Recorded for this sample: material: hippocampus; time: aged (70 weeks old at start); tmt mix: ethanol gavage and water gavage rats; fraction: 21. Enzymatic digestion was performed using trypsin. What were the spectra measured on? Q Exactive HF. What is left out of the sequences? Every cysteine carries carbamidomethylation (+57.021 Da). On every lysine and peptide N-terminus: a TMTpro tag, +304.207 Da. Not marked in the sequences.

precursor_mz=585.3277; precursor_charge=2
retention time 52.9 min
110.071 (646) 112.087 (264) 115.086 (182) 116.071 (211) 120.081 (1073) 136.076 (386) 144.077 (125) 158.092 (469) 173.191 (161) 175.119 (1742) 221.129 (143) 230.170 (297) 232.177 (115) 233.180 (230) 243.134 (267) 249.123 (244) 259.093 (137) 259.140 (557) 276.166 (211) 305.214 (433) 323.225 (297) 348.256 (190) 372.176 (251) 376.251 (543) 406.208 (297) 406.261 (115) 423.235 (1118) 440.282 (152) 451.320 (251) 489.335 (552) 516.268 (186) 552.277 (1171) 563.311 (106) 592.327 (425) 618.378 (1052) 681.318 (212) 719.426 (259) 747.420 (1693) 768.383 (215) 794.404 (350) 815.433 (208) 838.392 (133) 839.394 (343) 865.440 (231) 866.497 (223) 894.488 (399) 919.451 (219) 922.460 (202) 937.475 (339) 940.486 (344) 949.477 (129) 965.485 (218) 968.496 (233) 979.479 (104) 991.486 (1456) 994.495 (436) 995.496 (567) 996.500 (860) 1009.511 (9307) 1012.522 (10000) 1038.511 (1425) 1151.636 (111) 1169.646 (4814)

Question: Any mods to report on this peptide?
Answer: No, nothing to report.

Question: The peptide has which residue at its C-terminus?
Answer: R = arginine.

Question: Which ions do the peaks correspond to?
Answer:
- 175.12: y1
- 276.17: y2
- 423.24: y3
- 552.28: y4
- 681.32: y5
- 794.40: y6
- 376.25: b1
- 489.34: b2
- 618.38: b3
- 747.42: b4
- 894.49: b5
- 158.09: y1-NH3
- 259.14: y2-NH3
- 406.21: y3-NH3
- 348.26: a1
- 719.43: a4
- 866.50: a5
- 1169.65: parent
- 372.18: LEE internal
- 112.09: imm(R-NH3)
- 120.08: imm(F)
- 305.21: tag ion

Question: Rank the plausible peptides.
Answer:
* ALEEFTR - 99%